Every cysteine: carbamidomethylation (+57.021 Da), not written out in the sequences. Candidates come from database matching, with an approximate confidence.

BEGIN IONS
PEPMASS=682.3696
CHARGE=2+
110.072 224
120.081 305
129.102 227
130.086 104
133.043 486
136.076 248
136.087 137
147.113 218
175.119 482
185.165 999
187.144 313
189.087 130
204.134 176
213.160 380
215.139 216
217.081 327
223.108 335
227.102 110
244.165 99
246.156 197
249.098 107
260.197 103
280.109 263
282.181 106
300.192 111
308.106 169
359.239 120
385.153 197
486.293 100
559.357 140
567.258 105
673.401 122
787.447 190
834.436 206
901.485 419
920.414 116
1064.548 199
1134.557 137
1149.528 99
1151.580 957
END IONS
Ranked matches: {"IVSYNNNSLIAR": "confident"}
Modifications: none | Chemical formula: C59H98N18O19 | Intensity explained: 50% | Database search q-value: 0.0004
Marked peaks: 175.12 = y1 | 246.16 = y2 | 359.24 = y3 | 559.36 = y5 | 673.40 = y6 | 787.45 = y7 | 901.49 = y8 | 1064.55 = y9 | 1151.58 = y10 | 213.16 = b2 | 300.19 = b3 | 1134.56 = y10-NH3 | 282.18 = b3-H2O | 185.17 = a2 | 136.08 = imm. Y

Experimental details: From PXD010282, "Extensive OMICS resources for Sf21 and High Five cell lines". Species listed for the study: Spodoptera frugiperda and Trichoplusia ni. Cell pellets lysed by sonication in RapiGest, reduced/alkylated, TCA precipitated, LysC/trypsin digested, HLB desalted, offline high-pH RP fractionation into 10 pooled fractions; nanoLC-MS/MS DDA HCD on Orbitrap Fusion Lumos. Experimental condition: strain: Sf21; material: cells; extract: tryptic peptides, high pH reversed-phase prefractionated; method: MaxQuant Andromeda peak list, HCD FTMS. Digestion of the proteins employed trypsin. Charge deconvolution was applied to those fragments whose charge was readable.